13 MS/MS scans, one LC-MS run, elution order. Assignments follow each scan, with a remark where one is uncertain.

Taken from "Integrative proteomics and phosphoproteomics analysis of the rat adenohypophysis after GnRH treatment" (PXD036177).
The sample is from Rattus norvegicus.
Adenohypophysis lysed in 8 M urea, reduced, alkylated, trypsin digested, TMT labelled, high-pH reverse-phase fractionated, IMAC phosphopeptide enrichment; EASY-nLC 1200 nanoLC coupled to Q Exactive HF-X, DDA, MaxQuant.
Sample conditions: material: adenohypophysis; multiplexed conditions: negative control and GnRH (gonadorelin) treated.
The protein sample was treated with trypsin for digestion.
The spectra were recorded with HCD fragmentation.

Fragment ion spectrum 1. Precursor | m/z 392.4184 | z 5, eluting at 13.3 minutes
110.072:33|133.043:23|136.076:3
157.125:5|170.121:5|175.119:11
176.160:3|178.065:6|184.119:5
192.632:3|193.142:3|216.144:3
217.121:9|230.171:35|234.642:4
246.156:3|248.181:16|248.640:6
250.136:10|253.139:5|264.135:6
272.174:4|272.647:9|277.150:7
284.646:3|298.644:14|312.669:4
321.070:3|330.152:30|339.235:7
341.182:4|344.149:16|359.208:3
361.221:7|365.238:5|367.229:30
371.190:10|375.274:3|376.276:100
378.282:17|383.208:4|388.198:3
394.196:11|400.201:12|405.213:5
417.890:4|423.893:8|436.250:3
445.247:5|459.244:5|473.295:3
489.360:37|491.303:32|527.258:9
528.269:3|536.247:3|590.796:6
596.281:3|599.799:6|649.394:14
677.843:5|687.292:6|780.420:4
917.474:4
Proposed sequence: [TMT6plex]-EHGAGVHHGSVGLDK[TMT6plex]
Conf.: confident
Molecular formula: C79[13C]8H138N24[15N]2O25
Mass error: +1.1 ppm
Fragment matches: y1 at 376.28, y2 at 491.30, y2²⁺ at 246.16, b2²⁺ at 248.64, b3²⁺ at 277.15, b4²⁺ at 312.67, b5²⁺ at 341.18, b6 at 780.42, b7 at 917.47, b7²⁺ at 459.24, b9³⁺ at 371.19, b10²⁺ at 599.80, b10³⁺ at 400.20, b12²⁺ at 677.84, b14³⁺ at 528.27, y2-H2O at 473.30, b10-H2O²⁺ at 590.80, immonium H at 110.07, intact tag at 230.17

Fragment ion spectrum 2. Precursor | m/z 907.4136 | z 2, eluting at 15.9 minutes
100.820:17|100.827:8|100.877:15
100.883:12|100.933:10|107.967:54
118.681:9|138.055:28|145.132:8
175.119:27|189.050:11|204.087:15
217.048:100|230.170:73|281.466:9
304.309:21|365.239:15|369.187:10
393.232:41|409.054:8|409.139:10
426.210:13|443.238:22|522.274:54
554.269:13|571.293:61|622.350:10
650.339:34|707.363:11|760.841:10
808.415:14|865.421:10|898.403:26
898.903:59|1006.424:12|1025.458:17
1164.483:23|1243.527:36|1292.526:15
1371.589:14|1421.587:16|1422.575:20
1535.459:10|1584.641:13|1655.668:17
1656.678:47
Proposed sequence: [TMT6plex]-YEQGTGC[Carbamidomethyl]W[Dioxidation]QGPNR
Conf.: probable
Molecular formula: C73[13C]4H113N22[15N]O26S
Mass error: +4.1 ppm
Fragment matches: y1 at 175.12, y4 at 443.24, y5 at 571.29, y8 at 1006.42, y10 at 1164.48, y11 at 1292.53, y12 at 1421.59, b1 at 393.23, b2 at 522.27, b3 at 650.34, b4 at 707.36, b5 at 808.42, b6 at 865.42, b7 at 1025.46, b8 at 1243.53, b9 at 1371.59, y3-NH3 at 369.19, y4-NH3 at 426.21, y5-NH3 at 554.27, a1 at 365.24, a3 at 622.35, prec-H2O²⁺ at 898.40, prec-NH3²⁺ at 898.90, intact tag at 230.17

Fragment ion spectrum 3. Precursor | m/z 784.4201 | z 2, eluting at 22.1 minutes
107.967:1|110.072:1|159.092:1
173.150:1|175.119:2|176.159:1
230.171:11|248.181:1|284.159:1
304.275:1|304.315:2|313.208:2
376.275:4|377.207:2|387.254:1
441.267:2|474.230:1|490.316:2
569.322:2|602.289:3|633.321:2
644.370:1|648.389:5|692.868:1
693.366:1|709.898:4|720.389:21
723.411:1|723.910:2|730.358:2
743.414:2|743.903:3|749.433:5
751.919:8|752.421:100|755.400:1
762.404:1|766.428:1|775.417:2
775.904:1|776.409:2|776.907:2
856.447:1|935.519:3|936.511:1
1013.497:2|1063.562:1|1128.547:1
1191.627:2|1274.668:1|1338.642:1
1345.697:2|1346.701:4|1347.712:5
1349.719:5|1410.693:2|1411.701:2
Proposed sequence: [TMT6plex]-M[Oxidation]QQWTGTNK[TMT6plex]
Conf.: probable
Molecular formula: C62[13C]8H112N16[15N]2O20S
Mass error: +1.7 ppm
Fragment matches: y1 at 376.28, y2 at 490.32, y4 at 648.39, y5 at 749.43, y6 at 935.52, y7 at 1063.56, y8 at 1191.63, b1 at 377.21, b3 at 633.32, b2-CH4SO at 441.27, b3-CH4SO at 569.32, b4-CH4SO at 755.40, b5-CH4SO at 856.45, prec-CH4SO²⁺ at 752.42, prec-H2O²⁺ at 775.42, prec-NH3²⁺ at 775.90, immonium W at 159.09, intact tag at 230.17, prec-NH3²⁺+i at 776.41, prec-NH3²⁺+2i at 776.91

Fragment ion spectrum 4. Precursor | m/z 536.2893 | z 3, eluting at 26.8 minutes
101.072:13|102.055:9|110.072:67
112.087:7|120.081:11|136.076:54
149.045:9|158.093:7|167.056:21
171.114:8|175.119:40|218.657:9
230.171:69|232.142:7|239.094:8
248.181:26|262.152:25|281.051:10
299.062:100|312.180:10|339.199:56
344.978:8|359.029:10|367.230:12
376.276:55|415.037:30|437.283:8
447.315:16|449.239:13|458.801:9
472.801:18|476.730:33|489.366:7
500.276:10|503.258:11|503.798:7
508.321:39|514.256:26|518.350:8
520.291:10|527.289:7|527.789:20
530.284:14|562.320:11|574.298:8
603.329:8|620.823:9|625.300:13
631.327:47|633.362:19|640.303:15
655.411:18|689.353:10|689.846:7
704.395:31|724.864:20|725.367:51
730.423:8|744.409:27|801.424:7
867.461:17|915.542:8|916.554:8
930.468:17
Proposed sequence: [TMT6plex]-HMGLFDHAAK[TMT6plex] with a sodium ion in place of a proton (+21.982 Da) (unlocalised)
Conf.: possible
Fragment matches: y1 at 376.28, y2 at 447.32, y3 at 518.35, y4 at 655.41, y9²⁺ at 620.82, b1 at 367.23, b6²⁺ at 476.73, prec-H2O³⁺ at 530.28, immonium H at 110.07, immonium F at 120.08, intact tag at 230.17

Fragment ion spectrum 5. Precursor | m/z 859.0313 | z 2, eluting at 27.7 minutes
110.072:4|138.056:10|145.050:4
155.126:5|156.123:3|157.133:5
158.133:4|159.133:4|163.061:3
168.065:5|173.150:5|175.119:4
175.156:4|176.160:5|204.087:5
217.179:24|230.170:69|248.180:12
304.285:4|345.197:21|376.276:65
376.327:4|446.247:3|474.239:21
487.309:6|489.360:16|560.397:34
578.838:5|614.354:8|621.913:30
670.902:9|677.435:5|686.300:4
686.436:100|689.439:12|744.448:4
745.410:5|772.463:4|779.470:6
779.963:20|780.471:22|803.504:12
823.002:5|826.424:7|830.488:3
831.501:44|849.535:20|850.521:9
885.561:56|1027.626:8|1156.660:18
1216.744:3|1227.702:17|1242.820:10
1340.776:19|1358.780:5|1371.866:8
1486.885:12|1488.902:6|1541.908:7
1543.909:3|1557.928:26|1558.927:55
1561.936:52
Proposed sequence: [TMT6plex]-DEK[TMT6plex]PVEAIK[TMT6plex] with an M+1 precursor
Conf.: confident
Molecular formula: C69[13C]12H137N14[15N]3O22
Fragment matches: y1 at 376.28, y2 at 489.36, y3 at 560.40, y4 at 689.44, y6 at 885.56, y7 at 1242.82, y7²⁺ at 621.91, y8 at 1371.87, y8²⁺ at 686.44, b1 at 345.20, b2 at 474.24, b3 at 831.50, b5 at 1027.63, b6 at 1156.66, b6²⁺ at 578.84, b7 at 1227.70, b7²⁺ at 614.35, b8 at 1340.78, b8²⁺ at 670.90, y8-H2O²⁺ at 677.44, a2 at 446.25, a3 at 803.50, internal EK[TMT6plex] at 487.31, intact tag at 230.17

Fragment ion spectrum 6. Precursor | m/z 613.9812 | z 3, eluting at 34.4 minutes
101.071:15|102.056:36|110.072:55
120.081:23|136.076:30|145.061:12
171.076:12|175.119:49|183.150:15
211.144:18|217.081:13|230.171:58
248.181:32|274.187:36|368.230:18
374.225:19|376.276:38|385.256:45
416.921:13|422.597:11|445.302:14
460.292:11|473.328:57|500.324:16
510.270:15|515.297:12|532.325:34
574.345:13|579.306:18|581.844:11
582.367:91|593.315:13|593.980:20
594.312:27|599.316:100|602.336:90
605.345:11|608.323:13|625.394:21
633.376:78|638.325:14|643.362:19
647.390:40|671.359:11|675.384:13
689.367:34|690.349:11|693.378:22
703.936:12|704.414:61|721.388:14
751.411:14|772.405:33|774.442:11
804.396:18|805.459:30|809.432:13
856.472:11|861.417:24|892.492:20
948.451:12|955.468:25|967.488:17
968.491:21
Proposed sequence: [TMT6plex]-GSVESN[Deamidated]GSSTATFPLR
Conf.: confident
Molecular formula: C75[13C]4H127N20[15N]O29
Mass error: +0.2 ppm
Fragment matches: y1 at 175.12, y3 at 385.26, y4 at 532.33, y5 at 633.38, y6 at 704.41, y7 at 805.46, y8 at 892.49, b2 at 374.23, b4 at 602.34, b5 at 689.37, b6 at 804.40, b7 at 861.42, b8 at 948.45, y3-NH3 at 368.23, y4-NH3 at 515.30, b5-H2O at 671.36, a3 at 445.30, a4 at 574.35, immonium E at 102.06, immonium F at 120.08, intact tag at 230.17

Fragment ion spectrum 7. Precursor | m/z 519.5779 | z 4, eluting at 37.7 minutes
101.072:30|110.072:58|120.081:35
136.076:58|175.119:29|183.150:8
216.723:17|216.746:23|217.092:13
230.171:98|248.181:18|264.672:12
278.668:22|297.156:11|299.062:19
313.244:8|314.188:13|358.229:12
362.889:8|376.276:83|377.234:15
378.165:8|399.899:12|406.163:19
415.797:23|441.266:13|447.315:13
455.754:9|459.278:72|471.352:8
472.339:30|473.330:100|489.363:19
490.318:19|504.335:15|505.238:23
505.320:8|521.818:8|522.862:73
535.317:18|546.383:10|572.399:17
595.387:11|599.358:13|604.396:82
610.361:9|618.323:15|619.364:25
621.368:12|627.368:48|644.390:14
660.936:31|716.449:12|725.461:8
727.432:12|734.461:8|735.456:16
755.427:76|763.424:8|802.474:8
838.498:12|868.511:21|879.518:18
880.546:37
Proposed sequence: [TMT6plex]-QTPAQLYTLK[TMT6plex]PK[TMT6plex]
Conf.: confident
Molecular formula: C88[13C]12H166N19[15N]3O24
Mass error: +3.2 ppm
Fragment matches: y1 at 376.28, y2 at 473.33, y3²⁺ at 415.80, y4²⁺ at 472.34, y5²⁺ at 522.86, y6²⁺ at 604.40, y7²⁺ at 660.94, b1 at 358.23, b2 at 459.28, b4 at 627.37, b5 at 755.43, b6 at 868.51, y6-H2O²⁺ at 595.39, y8-NH3²⁺ at 716.45, b2-H2O at 441.27, a5 at 727.43, internal PAQ at 297.16, internal LK[TMT6plex] at 471.35, internal TLK[TMT6plex] at 572.40, internal YTLK[TMT6plex] at 735.46, immonium Q at 101.07, immonium Y at 136.08, intact tag at 230.17

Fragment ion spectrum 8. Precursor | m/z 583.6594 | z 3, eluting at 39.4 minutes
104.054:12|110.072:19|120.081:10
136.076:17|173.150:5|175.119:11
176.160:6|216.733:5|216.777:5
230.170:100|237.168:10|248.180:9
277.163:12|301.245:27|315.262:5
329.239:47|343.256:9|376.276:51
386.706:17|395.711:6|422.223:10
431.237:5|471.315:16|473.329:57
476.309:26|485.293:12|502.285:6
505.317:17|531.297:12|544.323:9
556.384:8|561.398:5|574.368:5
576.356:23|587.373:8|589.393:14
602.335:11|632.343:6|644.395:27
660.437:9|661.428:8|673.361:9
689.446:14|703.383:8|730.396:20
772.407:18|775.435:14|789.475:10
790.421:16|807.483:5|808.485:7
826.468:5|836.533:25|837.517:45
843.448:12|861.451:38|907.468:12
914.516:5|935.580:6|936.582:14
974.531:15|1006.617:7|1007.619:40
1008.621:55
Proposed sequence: [TMT6plex]-DLSSASAIMGNPK[TMT6plex]
Conf.: confident
Molecular formula: C69[13C]8H131N17[15N]2O24S
Mass error: +1.1 ppm
Fragment matches: y1 at 376.28, y2 at 473.33, y2²⁺ at 237.17, y3 at 587.37, y4 at 644.40, y5 at 775.44, y11³⁺ at 431.24, b4 at 632.34, b5 at 703.38, b6 at 790.42, b7 at 861.45, b8 at 974.53, b6-H2O at 772.41, b7-H2O at 843.45, immonium M at 104.05, intact tag at 230.17

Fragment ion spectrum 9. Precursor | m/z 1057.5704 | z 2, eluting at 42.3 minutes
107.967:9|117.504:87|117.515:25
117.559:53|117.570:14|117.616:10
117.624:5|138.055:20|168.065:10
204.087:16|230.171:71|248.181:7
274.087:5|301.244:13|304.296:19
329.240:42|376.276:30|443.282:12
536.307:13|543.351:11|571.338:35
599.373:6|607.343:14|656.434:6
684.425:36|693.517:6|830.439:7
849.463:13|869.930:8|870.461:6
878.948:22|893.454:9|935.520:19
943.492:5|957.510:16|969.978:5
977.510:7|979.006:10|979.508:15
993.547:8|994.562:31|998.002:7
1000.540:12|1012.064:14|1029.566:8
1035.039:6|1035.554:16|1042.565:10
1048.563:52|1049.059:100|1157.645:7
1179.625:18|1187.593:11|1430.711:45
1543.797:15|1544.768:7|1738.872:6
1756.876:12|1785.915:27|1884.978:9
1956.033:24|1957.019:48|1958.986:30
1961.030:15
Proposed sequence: [TMT6plex]-VNQIGSVTESLQAC[Carbamidomethyl]K[TMT6plex], carrying a sodium ion in place of a proton (+21.982 Da) at an undetermined site
Conf.: possible
Also possible: [TMT6plex]-VNQIGSVTESIQAC[Carbamidomethyl]K[TMT6plex] and a sodium ion in place of a proton (+21.982 Da), position not fixed by the fragments (unlikely)
I/L variants: identical fragment masses.
Fragment matches (first sequence): y1 at 376.28, y2 at 536.31, y3 at 607.34, y6 at 935.52, y8 at 1187.59, y11 at 1430.71, y12 at 1543.80, y14 at 1785.92, y14²⁺ at 893.45, b1 at 329.24, b2 at 443.28, b3 at 571.34, b4 at 684.43, b9 at 1179.63, b14 at 1738.87, a1 at 301.24, a3 at 543.35, a4 at 656.43, prec-H2O²⁺ at 1048.56, prec-NH3²⁺ at 1049.06, intact tag at 230.17

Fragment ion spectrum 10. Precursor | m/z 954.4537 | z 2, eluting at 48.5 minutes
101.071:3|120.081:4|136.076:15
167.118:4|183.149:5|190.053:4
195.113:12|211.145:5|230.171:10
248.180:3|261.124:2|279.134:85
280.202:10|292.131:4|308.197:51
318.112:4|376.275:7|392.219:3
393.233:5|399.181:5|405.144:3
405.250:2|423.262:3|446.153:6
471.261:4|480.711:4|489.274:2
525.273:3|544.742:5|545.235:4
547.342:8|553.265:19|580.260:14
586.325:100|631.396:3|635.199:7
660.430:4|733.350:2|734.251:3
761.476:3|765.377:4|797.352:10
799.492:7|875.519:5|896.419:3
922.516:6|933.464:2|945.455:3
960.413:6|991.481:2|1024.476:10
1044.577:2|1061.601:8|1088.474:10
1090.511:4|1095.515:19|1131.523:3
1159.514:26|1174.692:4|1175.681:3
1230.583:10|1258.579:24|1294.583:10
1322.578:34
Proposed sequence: [TMT6plex]-YC[Carbamidomethyl]PM[Oxidation]YQAYPPLPY
Conf.: probable
Also possible: [TMT6plex]-YC[Carbamidomethyl]P[Oxidation]MYQAYPPLPY (unlikely)
Same sequence; the site is what is uncertain.
Molecular formula: C88[13C]4H127N16[15N]O23S2
Mass error: +4.8 ppm
Fragment matches (first sequence): y2 at 279.13, y3 at 392.22, y4 at 489.27, y5 at 586.33, y10 at 1258.58, b1 at 393.23, b2 at 553.27, b4 at 797.35, b5 at 960.41, b6 at 1088.47, b7 at 1159.51, b8 at 1322.58, y2-H2O at 261.12, y4-H2O at 471.26, b4-CH4SO at 733.35, b5-CH4SO at 896.42, b6-CH4SO at 1024.48, b7-CH4SO at 1095.52, a2 at 525.27, a7 at 1131.52, a8 at 1294.58, internal PP-CO at 167.12, internal PL-CO at 183.15, internal PP at 195.11, internal PL at 211.15, internal YQ at 292.13, internal PPL at 308.20, internal PPLP at 405.25, immonium Q at 101.07, immonium Y at 136.08, intact tag at 230.17

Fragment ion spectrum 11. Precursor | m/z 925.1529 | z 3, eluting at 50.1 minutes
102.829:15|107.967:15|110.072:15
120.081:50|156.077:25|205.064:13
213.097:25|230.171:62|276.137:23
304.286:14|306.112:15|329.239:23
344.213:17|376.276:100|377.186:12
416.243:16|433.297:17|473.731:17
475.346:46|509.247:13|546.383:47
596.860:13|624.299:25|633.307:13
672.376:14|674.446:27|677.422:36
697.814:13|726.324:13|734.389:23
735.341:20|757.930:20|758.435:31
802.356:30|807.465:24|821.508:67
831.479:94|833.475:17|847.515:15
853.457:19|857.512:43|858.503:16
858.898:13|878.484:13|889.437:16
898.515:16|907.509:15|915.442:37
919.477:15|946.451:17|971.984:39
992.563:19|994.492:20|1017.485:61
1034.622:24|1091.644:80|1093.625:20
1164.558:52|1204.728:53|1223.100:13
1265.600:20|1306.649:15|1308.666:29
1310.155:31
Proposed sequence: [TMT6plex]-IVDDC[Carbamidomethyl]GGAFTM[Oxidation]GVIGGGVFQAVK[TMT6plex] with an M+1 precursor
Conf.: probable
Molecular formula: C117[13C]8H200N28[15N]2O36S2
Fragment matches: y1 at 376.28, y2 at 475.35, y3 at 546.38, y4 at 674.45, y5 at 821.51, y8 at 1034.62, y9 at 1091.64, y10 at 1204.73, y15²⁺ at 878.48, b4 at 672.38, b6 at 889.44, b7 at 946.45, b8 at 1017.49, b9 at 1164.56, b10 at 1265.60, internal GAF at 276.14, internal TM[Oxidation]G at 306.11, immonium F at 120.08, intact tag at 230.17

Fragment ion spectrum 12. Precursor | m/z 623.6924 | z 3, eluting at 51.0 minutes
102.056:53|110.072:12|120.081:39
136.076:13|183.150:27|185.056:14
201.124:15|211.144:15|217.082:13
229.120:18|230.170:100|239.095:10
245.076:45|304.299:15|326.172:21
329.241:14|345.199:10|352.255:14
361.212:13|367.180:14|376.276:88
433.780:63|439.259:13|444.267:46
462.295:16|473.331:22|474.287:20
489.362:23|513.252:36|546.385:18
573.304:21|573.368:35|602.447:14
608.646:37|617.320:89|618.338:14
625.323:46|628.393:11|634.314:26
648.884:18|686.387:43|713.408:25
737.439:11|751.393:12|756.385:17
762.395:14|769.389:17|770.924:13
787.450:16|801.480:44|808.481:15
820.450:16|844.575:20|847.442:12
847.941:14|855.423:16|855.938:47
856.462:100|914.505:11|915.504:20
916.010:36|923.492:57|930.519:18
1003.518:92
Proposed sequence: [TMT6plex]-VDELTTDLEILK[TMT6plex] and a sodium ion in place of a proton (+21.982 Da), position not fixed by the fragments
Conf.: probable
Fragment matches: y1 at 376.28, y2 at 489.36, y3 at 602.45, y5²⁺ at 433.78, y9²⁺ at 648.88, y10²⁺ at 713.41, y11²⁺ at 770.92, b1 at 329.24, b2 at 444.27, b3 at 573.30, b4 at 686.39, b5 at 787.45, b7 at 1003.52, y11-NH3²⁺ at 762.40, immonium E at 102.06, intact tag at 230.17

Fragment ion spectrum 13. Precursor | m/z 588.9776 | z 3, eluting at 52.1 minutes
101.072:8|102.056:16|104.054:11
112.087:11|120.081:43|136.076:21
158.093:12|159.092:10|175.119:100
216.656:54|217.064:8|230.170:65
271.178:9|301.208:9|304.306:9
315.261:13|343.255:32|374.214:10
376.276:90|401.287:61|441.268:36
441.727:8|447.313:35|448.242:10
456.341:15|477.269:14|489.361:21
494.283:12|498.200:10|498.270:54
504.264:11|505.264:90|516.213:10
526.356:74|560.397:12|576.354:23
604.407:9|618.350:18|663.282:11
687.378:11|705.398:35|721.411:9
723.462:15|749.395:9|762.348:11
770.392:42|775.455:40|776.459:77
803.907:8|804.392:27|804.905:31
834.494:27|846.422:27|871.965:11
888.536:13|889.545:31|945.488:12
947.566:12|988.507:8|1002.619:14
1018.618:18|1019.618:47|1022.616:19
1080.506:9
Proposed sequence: [TMT6plex]-YTFEIPFLEAQR plus a sodium ion in place of a proton (+21.982 Da), site not determined
Conf.: unlikely
Also possible: [TMT6plex]-MSHRTSSAFRAER (unlikely)
More than one sequence is compatible with the scan.
Fragment matches (first sequence): y1 at 175.12, y3 at 374.21, y7²⁺ at 441.73, y8²⁺ at 498.27, b2 at 494.28, b4 at 770.39, y1-NH3 at 158.09, immonium Q at 101.07, immonium E at 102.06, immonium R-NH3 at 112.09, immonium F at 120.08, immonium Y at 136.08, intact tag at 230.17